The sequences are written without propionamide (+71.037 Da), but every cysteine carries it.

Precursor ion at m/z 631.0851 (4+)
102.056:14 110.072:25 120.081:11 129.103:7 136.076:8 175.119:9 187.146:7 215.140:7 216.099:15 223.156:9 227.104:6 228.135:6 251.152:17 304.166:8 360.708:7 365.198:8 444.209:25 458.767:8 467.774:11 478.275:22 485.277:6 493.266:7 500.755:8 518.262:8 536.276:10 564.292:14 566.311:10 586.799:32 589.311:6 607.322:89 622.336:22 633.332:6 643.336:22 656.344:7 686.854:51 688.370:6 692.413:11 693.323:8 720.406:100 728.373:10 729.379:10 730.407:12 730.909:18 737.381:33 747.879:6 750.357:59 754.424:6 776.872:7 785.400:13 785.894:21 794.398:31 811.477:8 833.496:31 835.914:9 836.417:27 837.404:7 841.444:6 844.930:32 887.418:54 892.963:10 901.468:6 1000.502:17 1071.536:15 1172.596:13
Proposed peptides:
- HLNIEILTNTSLTALHGEAGNFR (99%)
Elemental formula: C110H177N33O35 | Monoisotopic mass: 2520.3085 Da | Error: +1.1 ppm | Matched intensity: 85% | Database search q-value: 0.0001 | Source protein: NADPH-dependent glutamate synthase beta chain (SAMN02745219_00786, A0A1M6CWT1) | Location: 74-96 | Observed mass: 2520.311 Da
Ions assigned:
* 720.406 = b6
* 607.322 = b5
* 750.357 = y7
* 887.418 = y8
* 686.854 = y13²⁺
* 737.381 = y14²⁺
* 586.799 = y11²⁺
* 844.930 = y16²⁺
* 794.398 = y15²⁺
* 833.496 = b7
* 836.417 = y16-NH3²⁺
* 110.072 = imm. H
* 444.209 = y8²⁺
* 643.336 = y12²⁺
* 478.275 = b4
* 785.894 = y15-NH3²⁺
* 1000.502 = y9
* 251.152 = b2
* 216.099 = internal-TN
* 1071.536 = y10
* 564.292 = y5
* 102.056 = imm. E
* 785.400 = y15-H2O²⁺
* 1172.596 = y11
* 467.774 = b8²⁺
* 120.081 = imm. F
* 692.413 = a6
* 892.963 = y17-NH3²⁺
* 536.276 = y10²⁺
* 728.373 = y14-H2O²⁺
* 566.311 = b10-H2O²⁺
* 835.914 = y16-H2O²⁺
* 175.119 = y1
* 223.156 = a2
* 365.198 = b3
* 500.755 = y9²⁺
* 458.767 = b8-H2O²⁺
* 304.166 = b5²⁺
* 693.323 = y6
* 360.708 = b6²⁺
* 187.146 = internal-LT-CO
* 215.140 = internal-LT
* 228.135 = internal-LN
* 901.468 = y17²⁺
* 589.311 = b5-H2O

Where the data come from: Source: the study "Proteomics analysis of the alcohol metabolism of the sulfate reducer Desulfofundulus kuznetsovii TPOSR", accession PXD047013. Organism(s): Desulfofundulus sp. TPOSR. Sample conditions: strain: TPOSR (DSM 110707); genome: GCF_011393055.1; material: cells; treatment: lactate (20 mM) as electron donor; time: mid-exponential phase. Proteins were digested with trypsin. The instrument in this experiment was Orbitrap Exploris 480; ions were fragmented by HCD.